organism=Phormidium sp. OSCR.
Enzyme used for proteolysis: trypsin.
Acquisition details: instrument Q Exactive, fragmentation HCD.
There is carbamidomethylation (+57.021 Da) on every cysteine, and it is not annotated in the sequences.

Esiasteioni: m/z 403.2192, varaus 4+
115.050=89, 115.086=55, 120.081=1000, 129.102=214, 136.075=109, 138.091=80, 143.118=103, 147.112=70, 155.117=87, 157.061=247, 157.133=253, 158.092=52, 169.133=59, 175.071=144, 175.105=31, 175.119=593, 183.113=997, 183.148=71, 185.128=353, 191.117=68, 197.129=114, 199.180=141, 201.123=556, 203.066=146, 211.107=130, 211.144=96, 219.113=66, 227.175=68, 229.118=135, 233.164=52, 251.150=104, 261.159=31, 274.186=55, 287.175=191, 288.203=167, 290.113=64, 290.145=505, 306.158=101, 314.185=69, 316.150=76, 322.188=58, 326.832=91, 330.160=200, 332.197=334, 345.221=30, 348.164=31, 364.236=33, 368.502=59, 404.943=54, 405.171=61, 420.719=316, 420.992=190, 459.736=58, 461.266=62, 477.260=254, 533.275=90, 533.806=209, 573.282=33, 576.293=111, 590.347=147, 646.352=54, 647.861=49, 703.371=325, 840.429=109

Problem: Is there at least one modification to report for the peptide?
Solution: Nope.

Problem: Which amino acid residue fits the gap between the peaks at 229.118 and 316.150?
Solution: The step is 87.032; serine (S) has residue mass 87.032 and matches it.

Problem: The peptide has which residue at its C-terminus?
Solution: R (arginine).

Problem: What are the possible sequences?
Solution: EVSDLLLHGIKDDR [99%]

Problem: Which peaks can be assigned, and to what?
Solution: 175.119 -> y1; 201.123 -> a2; 290.145 -> y2; 703.371 -> y6; 420.719 -> y7++; 477.260 -> y8++; 533.806 -> y9++; 590.347 -> y10++; 229.118 -> b2; 211.107 -> b2-H2O; 840.429 -> y7; 533.275 -> y4; 316.150 -> b3; 405.171 -> y3; 646.352 -> y5; 158.092 -> y1-NH3; 647.861 -> y11++; 364.236 -> LLH internal

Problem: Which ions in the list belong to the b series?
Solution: b2 and b3.